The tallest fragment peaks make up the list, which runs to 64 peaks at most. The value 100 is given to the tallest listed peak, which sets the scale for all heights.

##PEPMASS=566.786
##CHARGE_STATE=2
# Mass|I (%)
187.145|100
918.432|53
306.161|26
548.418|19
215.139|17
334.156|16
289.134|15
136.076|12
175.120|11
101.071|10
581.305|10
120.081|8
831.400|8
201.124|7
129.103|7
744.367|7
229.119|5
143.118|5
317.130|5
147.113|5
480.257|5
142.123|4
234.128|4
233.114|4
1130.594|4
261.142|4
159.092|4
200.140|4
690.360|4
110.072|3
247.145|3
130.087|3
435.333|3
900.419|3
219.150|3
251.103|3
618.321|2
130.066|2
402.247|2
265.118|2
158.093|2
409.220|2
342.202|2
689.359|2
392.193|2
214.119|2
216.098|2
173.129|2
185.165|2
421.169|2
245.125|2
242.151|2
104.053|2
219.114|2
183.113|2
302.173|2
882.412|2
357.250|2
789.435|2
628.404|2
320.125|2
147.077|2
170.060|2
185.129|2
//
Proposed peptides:
1) TISSYTAFSR | 0.99
From protein: Pre-mRNA-processing-splicing factor 8 (PRPF8, Q6P2Q9)
Peak assignments: 187.145: a2; 918.432: y8; 215.139: b2; 136.076: imm. Y; 175.120: y1; 581.305: y5; 120.081: imm. F; 831.400: y7; 201.124: int(IS); 744.367: y6; 480.257: y4; 900.419: y8-H2O; 251.103: int(SY); 265.118: int(YT); 158.093: y1-NH3; 409.220: y3; 392.193: y3-NH3; 173.129: int(IS-CO); 245.125: y2-NH3; 219.114: int(AF); 183.113: int(IS-H2O); 302.173: b3

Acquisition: The sample derives from Homo sapiens. Sample conditions: strain: HCT116 RAD21-mAID-mClover OsTIR1; material: chromatin-bound protein immunoprecipitate. The peptides result from digestion with trypsin. The instrument was Q Exactive. Note that fragments of known charge are reported as if singly charged.